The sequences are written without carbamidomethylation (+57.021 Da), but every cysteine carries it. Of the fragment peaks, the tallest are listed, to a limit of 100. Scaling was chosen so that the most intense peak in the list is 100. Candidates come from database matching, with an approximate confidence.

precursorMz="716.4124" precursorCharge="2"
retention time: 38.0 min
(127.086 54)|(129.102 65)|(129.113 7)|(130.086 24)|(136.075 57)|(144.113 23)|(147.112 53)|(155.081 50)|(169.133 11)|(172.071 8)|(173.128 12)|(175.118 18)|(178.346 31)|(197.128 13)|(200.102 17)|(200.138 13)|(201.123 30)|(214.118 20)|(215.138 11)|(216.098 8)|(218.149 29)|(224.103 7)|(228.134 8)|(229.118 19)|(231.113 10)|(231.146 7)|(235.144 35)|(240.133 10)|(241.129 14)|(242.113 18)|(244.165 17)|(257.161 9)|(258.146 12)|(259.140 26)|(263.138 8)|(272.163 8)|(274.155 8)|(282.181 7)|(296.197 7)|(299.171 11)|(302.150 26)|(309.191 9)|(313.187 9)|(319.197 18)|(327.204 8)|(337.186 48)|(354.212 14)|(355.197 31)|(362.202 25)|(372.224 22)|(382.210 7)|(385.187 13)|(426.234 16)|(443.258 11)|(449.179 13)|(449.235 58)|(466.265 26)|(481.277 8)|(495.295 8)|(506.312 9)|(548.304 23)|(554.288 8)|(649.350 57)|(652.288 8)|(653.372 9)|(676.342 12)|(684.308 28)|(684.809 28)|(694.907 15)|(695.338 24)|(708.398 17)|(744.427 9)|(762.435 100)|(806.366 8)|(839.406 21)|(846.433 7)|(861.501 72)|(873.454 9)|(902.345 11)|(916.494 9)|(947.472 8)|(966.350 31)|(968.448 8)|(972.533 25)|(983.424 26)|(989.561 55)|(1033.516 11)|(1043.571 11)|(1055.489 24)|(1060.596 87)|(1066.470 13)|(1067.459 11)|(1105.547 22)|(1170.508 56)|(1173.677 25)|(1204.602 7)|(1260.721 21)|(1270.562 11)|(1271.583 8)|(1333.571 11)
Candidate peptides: {"K[Carbamyl]SIAQVLTVSSQK": 0.60, "[Carbamyl]-KSIAQVLTVSSQK": 0.30}
Peak assignments for the leading candidate: 129.102 (y1-H2O), 130.086 (y1-NH3), 144.113 (a1), 147.112 (y1), 173.128 (int SI-CO), 197.128 (int LT-H2O), 200.102 (int AQ), 200.138 (int QV-CO), 201.123 (int SI), 215.138 (int LT), 216.098 (int SQ), 228.134 (int QV), 231.146 (a2), 241.129 (b2-H2O), 242.113 (b2-NH3), 257.161 (y2-H2O), 258.146 (y2-NH3), 259.140 (b2), 299.171 (int AQV), 313.187 (int IAQ), 354.212 (b3-H2O), 355.197 (b3-NH3), 362.202 (y3), 372.224 (b3), 426.234 (b4-NH3), 443.258 (b4), 449.235 (y4), 548.304 (y5), 554.288 (b5-NH3), 649.350 (y6), 744.427 (y7-H2O), 762.435 (y7), 861.501 (y8), 972.533 (y9-NH3), 989.561 (y9), 1043.571 (y10-NH3), 1060.596 (y10), 1173.677 (y11), 1260.721 (y12)

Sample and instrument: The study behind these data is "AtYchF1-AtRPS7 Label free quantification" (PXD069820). Sample organism: Arabidopsis thaliana. Sample details: material: whole seedlings; time: 11 days old. The digestion used trypsin. Fragmentation was carried out by HCD, with Orbitrap Fusion Lumos as the instrument.